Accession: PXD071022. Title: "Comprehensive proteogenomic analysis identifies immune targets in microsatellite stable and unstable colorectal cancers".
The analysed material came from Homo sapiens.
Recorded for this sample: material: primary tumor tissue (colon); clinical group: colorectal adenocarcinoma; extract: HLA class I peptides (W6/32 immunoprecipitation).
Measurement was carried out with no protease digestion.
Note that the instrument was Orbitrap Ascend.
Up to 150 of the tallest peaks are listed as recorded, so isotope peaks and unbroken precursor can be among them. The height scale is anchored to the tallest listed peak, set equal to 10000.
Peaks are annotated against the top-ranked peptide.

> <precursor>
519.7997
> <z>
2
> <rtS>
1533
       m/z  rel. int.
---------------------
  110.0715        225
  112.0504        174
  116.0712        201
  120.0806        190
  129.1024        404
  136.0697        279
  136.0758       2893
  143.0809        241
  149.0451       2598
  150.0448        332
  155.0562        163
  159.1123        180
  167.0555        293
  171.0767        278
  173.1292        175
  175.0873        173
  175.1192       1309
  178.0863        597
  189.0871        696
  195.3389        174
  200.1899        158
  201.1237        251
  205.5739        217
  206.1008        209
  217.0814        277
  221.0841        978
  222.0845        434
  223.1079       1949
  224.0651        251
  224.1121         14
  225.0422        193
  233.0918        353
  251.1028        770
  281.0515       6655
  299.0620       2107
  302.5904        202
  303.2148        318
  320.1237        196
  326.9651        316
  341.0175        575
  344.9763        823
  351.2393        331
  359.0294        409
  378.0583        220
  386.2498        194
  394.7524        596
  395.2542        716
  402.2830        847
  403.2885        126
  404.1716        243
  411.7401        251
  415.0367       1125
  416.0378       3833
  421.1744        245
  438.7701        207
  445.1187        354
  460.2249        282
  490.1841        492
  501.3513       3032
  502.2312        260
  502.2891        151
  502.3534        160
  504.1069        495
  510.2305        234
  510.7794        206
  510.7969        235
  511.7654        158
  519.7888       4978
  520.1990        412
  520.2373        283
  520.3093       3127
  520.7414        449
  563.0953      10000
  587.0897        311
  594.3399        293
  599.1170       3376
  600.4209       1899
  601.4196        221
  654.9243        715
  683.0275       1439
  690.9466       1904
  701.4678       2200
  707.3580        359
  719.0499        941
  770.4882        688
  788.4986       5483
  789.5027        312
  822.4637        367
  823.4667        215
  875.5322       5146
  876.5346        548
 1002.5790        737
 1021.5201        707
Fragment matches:
y1	175.1192
y2	303.2148
y3	402.2830
y4	501.3513
y5	600.4209
y6	701.4678
y6++	351.2393
y7	788.4986
y7++	394.7524
y8	875.5322
b2	251.1028
y7-H2O	770.4882
b2-H2O	233.0918
b3-H2O	320.1237
b4-H2O	421.1744
a2	223.1079
p-H2O++	510.7969
immonium Y	136.0758
a2 13C	224.1121
y3 13C	403.2885
y4 13C	502.3534
y5 13C	601.4196
y7 13C	789.5027
y8 13C	876.5346
Top candidate: YSSTVVVKR [secure]
Elemental formula: C46H79N13O14; Mass error: -2.0 ppm; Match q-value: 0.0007; Organism: Homo sapiens; Observed mass: 1037.585 Da; Residues whose order the peaks leave open: none